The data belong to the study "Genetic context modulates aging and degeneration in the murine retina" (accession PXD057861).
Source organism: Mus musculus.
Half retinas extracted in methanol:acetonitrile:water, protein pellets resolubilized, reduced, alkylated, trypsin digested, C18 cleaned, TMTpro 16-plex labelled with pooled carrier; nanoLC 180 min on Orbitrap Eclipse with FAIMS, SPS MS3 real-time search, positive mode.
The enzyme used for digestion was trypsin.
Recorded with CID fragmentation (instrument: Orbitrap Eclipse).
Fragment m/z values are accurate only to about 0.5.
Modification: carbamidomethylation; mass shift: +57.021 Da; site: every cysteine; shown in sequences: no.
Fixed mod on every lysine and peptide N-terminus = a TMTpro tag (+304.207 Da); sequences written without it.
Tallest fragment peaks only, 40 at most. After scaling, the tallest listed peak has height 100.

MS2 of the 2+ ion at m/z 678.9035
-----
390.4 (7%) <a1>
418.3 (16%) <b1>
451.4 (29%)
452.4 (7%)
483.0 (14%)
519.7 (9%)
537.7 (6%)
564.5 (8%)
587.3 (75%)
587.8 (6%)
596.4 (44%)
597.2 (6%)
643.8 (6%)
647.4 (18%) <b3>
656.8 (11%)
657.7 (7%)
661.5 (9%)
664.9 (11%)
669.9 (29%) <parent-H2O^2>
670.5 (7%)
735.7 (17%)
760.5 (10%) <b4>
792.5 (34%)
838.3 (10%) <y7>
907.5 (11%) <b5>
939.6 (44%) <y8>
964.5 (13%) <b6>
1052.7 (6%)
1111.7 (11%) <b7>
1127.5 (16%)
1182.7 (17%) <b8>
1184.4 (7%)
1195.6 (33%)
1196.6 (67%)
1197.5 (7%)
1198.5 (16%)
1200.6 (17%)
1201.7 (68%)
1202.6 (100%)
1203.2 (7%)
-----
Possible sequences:
  LTQLFGFAR [0.99]
Monoisotopic mass: 1355.7886 Da
Backbone bonds with an ion: 8 of 8
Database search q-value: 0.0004
Protein match: Dipeptidyl peptidase 2 (Dpp7, Q9ET22)
Protein positions: 265-273
Species: Mus musculus
Cleavage: one end was not made by the enzyme